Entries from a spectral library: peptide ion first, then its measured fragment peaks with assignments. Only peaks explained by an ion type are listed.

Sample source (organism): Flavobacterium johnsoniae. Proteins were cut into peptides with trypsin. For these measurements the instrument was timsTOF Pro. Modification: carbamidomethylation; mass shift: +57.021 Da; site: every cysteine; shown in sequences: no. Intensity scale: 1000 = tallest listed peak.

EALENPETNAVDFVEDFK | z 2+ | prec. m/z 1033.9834
<peaks>
#1 productMz = 2066.961 intensity = 1000 id = parent+
#2 productMz = 538.251 intensity = 176 id = y4+
#3 productMz = 1510.707 intensity = 156 id = y13+
#4 productMz = 557.256 intensity = 129 id = b5+
#5 productMz = 899.410 intensity = 102 id = y7+
#6 productMz = 1069.512 intensity = 95 id = y9+
#7 productMz = 998.491 intensity = 69 id = y8+
#8 productMz = 520.236 intensity = 69 id = y4-H2O+
#9 productMz = 314.175 intensity = 48 id = b3+
#10 productMz = 1183.566 intensity = 47 id = y10+
#11 productMz = 784.389 intensity = 47 id = y6+
#12 productMz = 415.221 intensity = 42 id = a4+
#13 productMz = 1624.750 intensity = 35 id = y14+
#14 productMz = 296.157 intensity = 31 id = b3-H2O+
#15 productMz = 783.348 intensity = 28 id = b7+
#16 productMz = 409.212 intensity = 26 id = y3+
#17 productMz = 443.208 intensity = 25 id = b4+
#18 productMz = 470.189 intensity = 25 id = ENPE internal
#19 productMz = 513.231 intensity = 25 id = PETNA internal
#20 productMz = 969.476 intensity = 23 id = y17++
#21 productMz = 357.176 intensity = 19 id = LEN internal
#22 productMz = 637.325 intensity = 18 id = y5+
#23 productMz = 812.884 intensity = 18 id = y14++
</peaks>
How sure: 99%

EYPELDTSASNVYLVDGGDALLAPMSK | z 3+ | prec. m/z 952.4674
<peaks>
#1 productMz = 462.238 intensity = 1000 id = y4+
#2 productMz = 533.271 intensity = 997 id = y5+
#3 productMz = 1174.571 intensity = 840 id = y12+
#4 productMz = 1059.560 intensity = 817 id = y11+
#5 productMz = 945.508 intensity = 582 id = y9+
#6 productMz = 759.445 intensity = 449 id = y7+
#7 productMz = 632.296 intensity = 436 id = b5+
#8 productMz = 1306.574 intensity = 301 id = b12+
#9 productMz = 848.368 intensity = 268 id = b7+
#10 productMz = 1273.644 intensity = 257 id = y13+
#11 productMz = 646.360 intensity = 248 id = y6+
#12 productMz = 1002.532 intensity = 219 id = y10+
#13 productMz = 775.414 intensity = 194 id = y15++
#14 productMz = 234.144 intensity = 177 id = y2+
#15 productMz = 684.868 intensity = 165 id = y14-H2O++
#16 productMz = 1006.427 intensity = 165 id = b9+
#17 productMz = 643.294 intensity = 155 id = PELDTS internal
#18 productMz = 455.211 intensity = 152 id = PELD internal
#19 productMz = 830.474 intensity = 132 id = y8+
#20 productMz = 925.488 intensity = 124 id = y18++
#21 productMz = 1386.733 intensity = 123 id = y14+
#22 productMz = 729.311 intensity = 121 id = b6-H2O+
#23 productMz = 1207.510 intensity = 116 id = b11+
#24 productMz = 265.115 intensity = 109 id = a2+
#25 productMz = 628.323 intensity = 105 id = y13-H2O++
</peaks>
How sure: 90%